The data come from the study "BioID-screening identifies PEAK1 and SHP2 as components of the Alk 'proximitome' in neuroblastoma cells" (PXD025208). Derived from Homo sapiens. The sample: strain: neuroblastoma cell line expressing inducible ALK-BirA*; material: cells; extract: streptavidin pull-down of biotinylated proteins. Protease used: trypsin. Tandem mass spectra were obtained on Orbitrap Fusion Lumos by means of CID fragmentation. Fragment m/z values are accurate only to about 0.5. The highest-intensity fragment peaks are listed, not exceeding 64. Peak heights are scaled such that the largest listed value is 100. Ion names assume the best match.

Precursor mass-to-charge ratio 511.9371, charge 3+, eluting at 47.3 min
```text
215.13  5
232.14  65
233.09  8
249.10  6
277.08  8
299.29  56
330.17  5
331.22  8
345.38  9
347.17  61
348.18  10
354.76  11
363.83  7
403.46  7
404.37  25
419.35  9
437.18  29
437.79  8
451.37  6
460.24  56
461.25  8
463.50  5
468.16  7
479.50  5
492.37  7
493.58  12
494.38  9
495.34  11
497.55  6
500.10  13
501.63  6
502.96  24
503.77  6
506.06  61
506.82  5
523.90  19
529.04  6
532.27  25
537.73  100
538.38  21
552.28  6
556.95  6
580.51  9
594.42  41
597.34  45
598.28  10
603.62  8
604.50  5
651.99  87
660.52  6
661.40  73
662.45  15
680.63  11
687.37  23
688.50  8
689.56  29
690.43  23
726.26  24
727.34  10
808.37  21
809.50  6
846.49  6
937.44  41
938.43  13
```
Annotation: 232.14 is y2, 347.17 is y3, 460.24 is y4, 597.34 is y5, 299.29 is y5++, 726.26 is y6, 363.83 is y6++, 437.18 is y7++, 404.37 is b1, 532.27 is b2, 661.40 is b3, 808.37 is b4, 937.44 is b5, 537.73 is b6++, 594.42 is b7++, 651.99 is b8++, 680.63 is b9++, 215.13 is y2-NH3, 330.17 is y3-NH3, 354.76 is y6-H2O++, 506.06 is precursor-H2O+++, 461.25 is y4 13C, 598.28 is y5 13C, 662.45 is b3 13C, 727.34 is y6 13C, 809.50 is b4 13C, 938.43 is b5 13C
Potential peptides: {"(+304.21)-VQEFEHIN(+0.98)GR": "99%"}
Error: -0.9 ppm; Cleavages seen: 9 of 9; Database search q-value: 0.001